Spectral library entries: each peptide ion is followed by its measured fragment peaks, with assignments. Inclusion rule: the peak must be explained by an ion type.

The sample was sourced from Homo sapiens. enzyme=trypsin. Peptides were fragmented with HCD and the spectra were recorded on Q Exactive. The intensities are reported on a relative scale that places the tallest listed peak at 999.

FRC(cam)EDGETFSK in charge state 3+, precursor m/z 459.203
* 120.081 -> 999 (Imm-F);
* 129.102 -> 658 (y(1)-H2O);
* 234.145 -> 651 (y(2));
* 482.260 -> 410 (y(4));
* 147.113 -> 324 (y(1));
* 287.150 -> 296 (b(2)-NH3);
* 381.213 -> 248 (y(3));
* 130.086 -> 221 (y(1)-NH3);
* 304.177 -> 219 (b(2));
* 668.325 -> 205 (y(6));
* 765.296 -> 186 (b(6));
* 708.277 -> 180 (b(5));
* 216.133 -> 166 (y(2)-H2O);
* 593.241 -> 158 (b(4));
* 565.252 -> 127 (a(4));
* 221.128 -> 125 (int TF-CO);
* 464.201 -> 121 (b(3));
* 133.043 -> 90 (Imm-C(cam));
* 187.071 -> 81 (int GE);
* 561.208 -> 74 (int RC(cam)ED);
* 159.075 -> 73 (int GE-CO);
* 611.301 -> 73 (y(5));
* 894.339 -> 71 (b(7));
* 249.122 -> 70 (int TF);
* 297.127 -> 66 (b(4)^2);
* 783.349 -> 65 (y(7));
* 354.641 -> 60 (b(5)^2);
* 650.311 -> 58 (y(6)-H2O)
Conf.: near certain, 99%